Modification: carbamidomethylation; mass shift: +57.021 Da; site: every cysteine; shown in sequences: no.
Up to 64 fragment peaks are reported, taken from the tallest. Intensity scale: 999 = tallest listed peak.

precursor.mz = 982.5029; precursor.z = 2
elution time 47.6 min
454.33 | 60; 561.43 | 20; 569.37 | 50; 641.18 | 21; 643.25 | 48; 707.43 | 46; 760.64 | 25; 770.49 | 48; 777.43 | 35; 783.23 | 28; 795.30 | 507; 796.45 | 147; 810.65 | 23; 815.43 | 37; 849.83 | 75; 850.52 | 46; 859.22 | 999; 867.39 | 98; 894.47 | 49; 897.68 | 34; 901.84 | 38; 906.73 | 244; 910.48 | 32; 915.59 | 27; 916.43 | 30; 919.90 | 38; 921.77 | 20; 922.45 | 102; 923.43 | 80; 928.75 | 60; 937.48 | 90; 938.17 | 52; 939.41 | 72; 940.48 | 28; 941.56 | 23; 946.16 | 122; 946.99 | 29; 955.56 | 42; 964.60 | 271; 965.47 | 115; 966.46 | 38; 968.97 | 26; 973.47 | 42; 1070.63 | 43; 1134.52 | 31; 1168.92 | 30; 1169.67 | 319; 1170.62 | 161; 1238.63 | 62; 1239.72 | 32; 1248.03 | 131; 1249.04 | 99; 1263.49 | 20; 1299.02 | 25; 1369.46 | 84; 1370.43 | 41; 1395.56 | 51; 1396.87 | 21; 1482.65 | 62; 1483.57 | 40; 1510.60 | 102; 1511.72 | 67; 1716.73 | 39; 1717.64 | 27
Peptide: IK(+6.02)PHLMSQEVPEDWDK(+6.02) (prob. 99%)
Modifications: a heavy SILAC label on K2 and a heavy SILAC label on K16 | Molecular formula: C75[13C]12H134N22O27S | Explained intensity: 53% | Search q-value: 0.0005 | From protein: Protein disulfide-isomerase (P4hb, P09103) | Location: 353-368 | Species: Mus musculus
Identified fragments: 859.22 (y14^2) | 795.30 (y6) | 1169.67 (b10) | 906.73 (b15^2) | 1170.62 (b10 isotope) | 1510.60 (b13) | 1369.46 (y11) | 1511.72 (b13 isotope) | 1395.56 (b12) | 569.37 (y4) | 894.47 (y7) | 1070.63 (b9) | 973.47 (p-H2O^2) | 1370.43 (y11 isotope) | 1716.73 (y14) | 777.43 (y6-H2O) | 1134.52 (y9-NH3) | 1717.64 (y14 isotope)

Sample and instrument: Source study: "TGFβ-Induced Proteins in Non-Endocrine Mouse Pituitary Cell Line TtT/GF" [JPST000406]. The biological material was derived from Mus musculus. The enzyme used for digestion was trypsin. The data come from LTQ Orbitrap. MS2 resolution: low (0.5 m/z tolerance).